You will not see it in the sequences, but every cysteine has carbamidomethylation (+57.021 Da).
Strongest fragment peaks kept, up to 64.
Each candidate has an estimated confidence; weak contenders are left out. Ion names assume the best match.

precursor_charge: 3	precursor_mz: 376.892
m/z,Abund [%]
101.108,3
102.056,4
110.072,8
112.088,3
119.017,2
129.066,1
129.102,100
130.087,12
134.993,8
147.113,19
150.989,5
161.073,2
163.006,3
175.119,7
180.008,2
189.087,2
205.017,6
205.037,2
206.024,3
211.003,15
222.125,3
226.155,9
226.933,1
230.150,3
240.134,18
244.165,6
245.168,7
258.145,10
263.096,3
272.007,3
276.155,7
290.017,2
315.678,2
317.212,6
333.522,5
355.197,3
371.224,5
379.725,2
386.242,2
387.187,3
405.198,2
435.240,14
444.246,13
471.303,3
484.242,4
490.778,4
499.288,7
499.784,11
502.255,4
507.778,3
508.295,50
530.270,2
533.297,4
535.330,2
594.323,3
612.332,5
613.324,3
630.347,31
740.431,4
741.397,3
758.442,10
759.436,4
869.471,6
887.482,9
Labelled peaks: 147.113 -> y1+ +K, 276.155 -> y2+ +E, 405.198 -> y3+ +E, 533.297 -> y4+ +K, 630.347 -> y5+ +P, 315.678 -> y5++, 758.442 -> y6+ +K, 379.725 -> y6++, 887.482 -> y7+ +E, 444.246 -> y7++, 508.295 -> y8++ +K, 129.102 -> y1-H2O+, 130.087 -> y1-NH3+, 258.145 -> y2-H2O+, 387.187 -> y3-H2O+, 612.332 -> y5-H2O+, 613.324 -> y5-NH3+, 740.431 -> y6-H2O+, 869.471 -> y7-H2O+, 435.240 -> y7-H2O++, 499.288 -> y8-H2O++, 499.784 -> y8-NH3++, 226.155 -> internal-KP, 355.197 -> internal-EKP, 386.242 -> internal-KEK, 484.242 -> internal-PKEE, 101.108 -> K immonium, 102.056 -> E immonium
Proposed peptide: IKEKPKEEK - 99%
Chemical formula: C50H89N13O16; Intensity explained: 69%; Taxon: Homo sapiens; Neutral mass: 1127.654 Da; Residues whose order the peaks leave open: none

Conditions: Biological source: Homo sapiens. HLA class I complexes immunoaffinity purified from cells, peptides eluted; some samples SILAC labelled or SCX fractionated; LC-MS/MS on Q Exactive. Which fragmentation method? HCD.